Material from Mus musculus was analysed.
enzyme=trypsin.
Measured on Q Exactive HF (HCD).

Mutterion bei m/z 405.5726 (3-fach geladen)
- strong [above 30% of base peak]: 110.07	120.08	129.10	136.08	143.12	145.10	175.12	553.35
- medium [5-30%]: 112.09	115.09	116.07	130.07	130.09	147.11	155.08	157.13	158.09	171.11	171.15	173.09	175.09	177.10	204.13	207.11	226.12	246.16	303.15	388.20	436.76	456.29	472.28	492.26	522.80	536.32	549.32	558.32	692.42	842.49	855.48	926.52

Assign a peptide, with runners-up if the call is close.
VATAYRPPALR
Posterior probability: 0.99
Alternatives: none close

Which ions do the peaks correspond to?
R-NH3 immonium 112.09, Y immonium 136.08, a2 143.12, int(AT-CO) 145.10, int(AT-H2O) 155.08, y1-NH3 158.09, b2 171.11, int(AT) 173.09, y1 175.12, y7²⁺ 436.76, y4 456.29, y8²⁺ 472.28, int(TAYR) 492.26, y9²⁺ 522.80, y5-NH3 536.32, y10-H2O²⁺ 549.32, y5 553.35, y10²⁺ 558.32, y6-NH3 692.42, y7-NH3 855.48, y8-NH3 926.52

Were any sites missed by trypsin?
Missed sites: 0.

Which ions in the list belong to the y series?
y1, y4, y5, y7, y8, y9 and y10.

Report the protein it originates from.
Eukaryotic translation initiation factor 2A (Eif2a, Q8BJW6), residues 442 to 452.